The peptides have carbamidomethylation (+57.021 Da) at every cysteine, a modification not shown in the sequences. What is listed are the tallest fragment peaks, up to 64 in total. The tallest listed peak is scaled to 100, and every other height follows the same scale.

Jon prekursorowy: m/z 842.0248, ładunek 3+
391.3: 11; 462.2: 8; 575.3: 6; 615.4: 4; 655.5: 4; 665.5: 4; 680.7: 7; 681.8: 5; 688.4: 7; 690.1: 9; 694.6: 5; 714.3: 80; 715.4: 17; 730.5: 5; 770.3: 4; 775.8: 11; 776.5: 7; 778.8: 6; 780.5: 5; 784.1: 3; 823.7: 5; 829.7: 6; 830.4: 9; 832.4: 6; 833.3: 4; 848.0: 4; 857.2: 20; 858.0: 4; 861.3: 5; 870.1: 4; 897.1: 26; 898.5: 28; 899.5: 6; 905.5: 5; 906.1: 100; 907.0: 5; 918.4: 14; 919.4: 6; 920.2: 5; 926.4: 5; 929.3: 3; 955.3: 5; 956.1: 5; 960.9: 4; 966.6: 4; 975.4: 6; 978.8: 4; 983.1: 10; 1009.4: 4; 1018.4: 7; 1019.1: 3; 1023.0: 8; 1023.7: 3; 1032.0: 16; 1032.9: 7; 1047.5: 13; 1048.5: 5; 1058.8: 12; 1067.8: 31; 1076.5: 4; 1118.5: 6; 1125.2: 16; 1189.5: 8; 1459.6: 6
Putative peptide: RVEDDVPSPS[Phospho]DEAEDDLLADEK, likely, 75%; alternatively RVEDDVPS[Phospho]PSDEAEDDLLADEK, long shot, 25%
Neutral mass: 2523.053 Da
Fragment annotation under the best match:
391.3: 11 "y3"; 462.2: 8 "y4"; 575.3: 6 "y5"; 615.4: 4 "?"; 655.5: 4 "?"; 665.5: 4 "?"; 680.7: 7 "?"; 681.8: 5 "?"; 688.4: 7 "y6"; 690.1: 9 "b13-98^2"; 694.6: 5 "?"; 714.3: 80 "b6"; 715.4: 17 "b6 iso1"; 730.5: 5 "?"; 770.3: 4 "?"; 775.8: 11 "?"; 776.5: 7 "?"; 778.8: 6 "?"; 780.5: 5 "?"; 784.1: 3 "?"; 823.7: 5 "?"; 829.7: 6 "?"; 830.4: 9 "?"; 832.4: 6 "?"; 833.3: 4 "?"; 848.0: 4 "?"; 857.2: 20 "y16-98^2 or y15^2"; 858.0: 4 "?"; 861.3: 5 "b15^2"; 870.1: 4 "b16-98^2"; 897.1: 26 "y16-18^2"; 898.5: 28 "b8"; 899.5: 6 "b8 iso1"; 905.5: 5 "?"; 906.1: 100 "y16^2"; 907.0: 5 "?"; 918.4: 14 "y8"; 919.4: 6 "y8 iso1"; 920.2: 5 "?"; 926.4: 5 "b17-98^2"; 929.3: 3 "?"; 955.3: 5 "y17^2"; 956.1: 5 "?"; 960.9: 4 "?"; 966.6: 4 "?"; 975.4: 6 "b17^2"; 978.8: 4 "?"; 983.1: 10 "b18-98^2"; 1009.4: 4 "?"; 1018.4: 7 "b19-98^2"; 1019.1: 3 "?"; 1023.0: 8 "b18-18^2"; 1023.7: 3 "?"; 1032.0: 16 "b18^2"; 1032.9: 7 "?"; 1047.5: 13 "y9"; 1048.5: 5 "y9 iso1"; 1058.8: 12 "b19-18^2 or b19-17^2"; 1067.8: 31 "b19^2"; 1076.5: 4 "?"; 1118.5: 6 "y10"; 1125.2: 16 "b20^2"; 1189.5: 8 "b21^2"; 1459.6: 6 "b13-18"

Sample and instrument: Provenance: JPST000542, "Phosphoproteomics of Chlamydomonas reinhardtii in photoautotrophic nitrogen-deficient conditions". Phosphopeptide-enriched digests of Chlamydomonas cells analysed by LC-MS/MS on an LTQ Orbitrap. Recorded for this sample: organism: Chlamydomonas reinhardtii; material: cells; genotype: wild type; medium: photoautotrophic, nitrogen-deficient, air with 5% CO2. Proteins were proteolysed with trypsin. The mass spectrometer was LTQ Orbitrap. Low-resolution MS/MS; allow 0.5 m/z on fragment masses.